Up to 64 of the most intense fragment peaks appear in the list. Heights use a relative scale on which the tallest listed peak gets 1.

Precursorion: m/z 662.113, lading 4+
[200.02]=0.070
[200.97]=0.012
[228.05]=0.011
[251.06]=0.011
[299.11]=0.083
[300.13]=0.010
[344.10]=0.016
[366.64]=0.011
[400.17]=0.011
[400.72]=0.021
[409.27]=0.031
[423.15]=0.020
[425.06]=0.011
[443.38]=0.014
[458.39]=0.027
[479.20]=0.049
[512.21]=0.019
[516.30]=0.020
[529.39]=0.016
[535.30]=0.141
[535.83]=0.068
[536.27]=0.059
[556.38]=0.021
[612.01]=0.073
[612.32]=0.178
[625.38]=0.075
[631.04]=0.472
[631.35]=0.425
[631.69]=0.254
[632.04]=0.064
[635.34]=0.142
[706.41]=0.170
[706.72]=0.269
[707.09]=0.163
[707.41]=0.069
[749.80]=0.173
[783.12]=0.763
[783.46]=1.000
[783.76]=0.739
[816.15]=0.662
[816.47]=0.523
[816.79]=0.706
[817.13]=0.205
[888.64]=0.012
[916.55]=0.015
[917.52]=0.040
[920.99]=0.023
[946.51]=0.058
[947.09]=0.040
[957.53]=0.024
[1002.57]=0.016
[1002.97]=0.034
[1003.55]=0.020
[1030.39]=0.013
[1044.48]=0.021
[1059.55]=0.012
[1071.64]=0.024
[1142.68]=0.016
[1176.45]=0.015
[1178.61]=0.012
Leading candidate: AQVTELIGPIARPDDIHFVDTLPK
Estimated probability: 90%
Modified residues: none | Formula: C120H193N31O36 | Calculated mass: 2644.4225 Da | Bonds covered: 8 of 23 | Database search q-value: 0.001 | Protein: Acetyl-coenzyme A synthetase (acsA, A0A1E7YT94) | Location: 592-615 | Order not fixed by the main ion series: A1-Q2, P9-D15, I16-D20, T21-K24
Annotation:
200.02 → b2
299.11 → b3
458.39 → y4
535.30 → y9 2+
556.38 → y5-NH3
612.32 → y16 3+
631.04 → y17 3+
706.72 → y19 3+
749.80 → y20 3+
783.46 → y21 3+
816.15 → y22 3+
917.52 → y16 2+

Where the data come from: The biological material was derived from Acidithiobacillus caldus. Experimental condition: material: planktonic cells. Proteins were proteolysed with trypsin. Instrument: LTQ Orbitrap Elite. Fragment tolerance: 0.5 m/z.